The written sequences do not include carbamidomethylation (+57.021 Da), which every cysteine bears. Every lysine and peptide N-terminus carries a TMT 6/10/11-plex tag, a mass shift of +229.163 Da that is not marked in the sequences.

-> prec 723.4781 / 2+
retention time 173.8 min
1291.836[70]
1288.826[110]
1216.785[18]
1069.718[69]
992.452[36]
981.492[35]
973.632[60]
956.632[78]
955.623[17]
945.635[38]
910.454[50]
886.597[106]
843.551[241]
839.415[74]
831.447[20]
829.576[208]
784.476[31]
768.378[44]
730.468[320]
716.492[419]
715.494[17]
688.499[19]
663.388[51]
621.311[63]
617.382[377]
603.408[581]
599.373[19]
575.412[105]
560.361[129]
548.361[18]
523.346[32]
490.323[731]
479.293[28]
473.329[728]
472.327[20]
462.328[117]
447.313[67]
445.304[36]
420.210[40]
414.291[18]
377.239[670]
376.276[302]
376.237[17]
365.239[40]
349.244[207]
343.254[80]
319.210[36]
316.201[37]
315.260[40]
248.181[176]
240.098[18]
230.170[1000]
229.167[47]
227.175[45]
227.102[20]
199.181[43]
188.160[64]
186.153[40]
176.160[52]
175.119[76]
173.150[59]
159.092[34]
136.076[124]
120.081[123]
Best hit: FLILLGSPK (confidence 99%)
PTMs: only the fixed ones; Chemical formula: C65[13C]8H122N12[15N]2O15; Monoisotopic mass: 1444.9423 Da; Precursor mass error: -0.5 ppm; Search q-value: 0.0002; Source protein: Heparanase (HPSE, Q9Y251); Residues: 71-79; Protein's organism: Homo sapiens; Neutral mass: 1444.942 Da
Fragment annotation:
y(1)	376.276
y(2)	473.329
y(3)	560.361
y(4)	617.382
y(5)	730.468
y(6)	843.551
y(7)	956.632
y(8)	1069.718
b(1)	377.239
b(2)	490.323
b(3)	603.408
b(4)	716.492
b(5)	829.576
b(6)	886.597
b(7)	973.632
y(4)-H2O	599.373
b(7)-H2O	955.623
a(1)	349.244
a(2)	462.328
a(3)	575.412
a(4)	688.499
a(7)	945.635
internal LI-CO	199.181
internal LI	227.175
imm F	120.081
intact tag	230.170
Apparently also in the isolation window: EFDFAAAYSYLDTAK, 3+, precursor 724.04. Ions: y(2) 447.313, y(3) 548.361, b(3) 621.311, y(4) 663.388, b(4) 768.378, b(5) 839.415, b(6) 910.454, b(7) 981.492

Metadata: Taxonomy: Homo sapiens. The sample: material: lung tissue; clinical group: never-smoker lung adenocarcinoma without EGFR or ALK alteration; extract: tryptic peptides, high-pH reversed-phase fraction, global proteome; fraction: 21. Proteins were subjected to digestion with trypsin. Acquired on Q Exactive with HCD.